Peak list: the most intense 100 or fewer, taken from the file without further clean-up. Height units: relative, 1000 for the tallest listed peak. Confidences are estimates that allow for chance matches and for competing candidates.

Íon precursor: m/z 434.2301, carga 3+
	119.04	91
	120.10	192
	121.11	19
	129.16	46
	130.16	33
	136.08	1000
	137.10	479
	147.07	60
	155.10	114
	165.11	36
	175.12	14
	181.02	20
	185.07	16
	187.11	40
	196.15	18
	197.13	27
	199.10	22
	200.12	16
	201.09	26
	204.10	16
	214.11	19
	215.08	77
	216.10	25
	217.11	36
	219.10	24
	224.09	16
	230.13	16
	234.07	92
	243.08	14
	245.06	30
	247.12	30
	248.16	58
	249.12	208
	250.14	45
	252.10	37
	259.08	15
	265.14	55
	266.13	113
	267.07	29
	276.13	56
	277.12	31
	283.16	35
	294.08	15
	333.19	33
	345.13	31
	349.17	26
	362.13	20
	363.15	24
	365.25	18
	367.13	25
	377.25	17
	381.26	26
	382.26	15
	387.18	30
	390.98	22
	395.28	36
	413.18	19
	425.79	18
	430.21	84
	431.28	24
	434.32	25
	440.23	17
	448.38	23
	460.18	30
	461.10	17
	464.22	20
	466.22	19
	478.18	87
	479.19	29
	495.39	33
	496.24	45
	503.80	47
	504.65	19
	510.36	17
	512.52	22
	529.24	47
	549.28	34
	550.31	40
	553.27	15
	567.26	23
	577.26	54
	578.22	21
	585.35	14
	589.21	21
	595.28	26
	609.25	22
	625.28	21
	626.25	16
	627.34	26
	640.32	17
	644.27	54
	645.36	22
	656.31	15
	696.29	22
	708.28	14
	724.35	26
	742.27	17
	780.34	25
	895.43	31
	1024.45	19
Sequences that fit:
#1 YIEDK[+8.0142]DVFQK[+8.0142] [very high, 99%]
Molecular formula: C47[13C]12H89N9[15N]4O19
Calculated mass: 1299.6682 Da
Matched intensity: 40%
From protein: Cullin-1 (CUL1, Q13616)
Observed mass: 1299.668 Da
Residues whose order the peaks leave open: Y1-E3
Peaks accounted for:
- imm. F, 120.10
- imm. Y, 136.08
- y1, 155.10
- a2, 249.12
- y2-NH3, 266.13
- y2, 283.16
- y3, 430.21
- y3 iso1, 431.28
- y7++, 448.38
- y4, 529.24
- y5, 644.27
- y5 iso1, 645.36
- y6, 780.34
- y7, 895.43

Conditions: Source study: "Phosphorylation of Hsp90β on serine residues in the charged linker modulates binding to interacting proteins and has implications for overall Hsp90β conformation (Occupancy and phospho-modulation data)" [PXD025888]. The biological source of the sample is Homo sapiens. Instrument | Orbitrap Fusion. The fragment scans are low resolution (about ±0.5 m/z).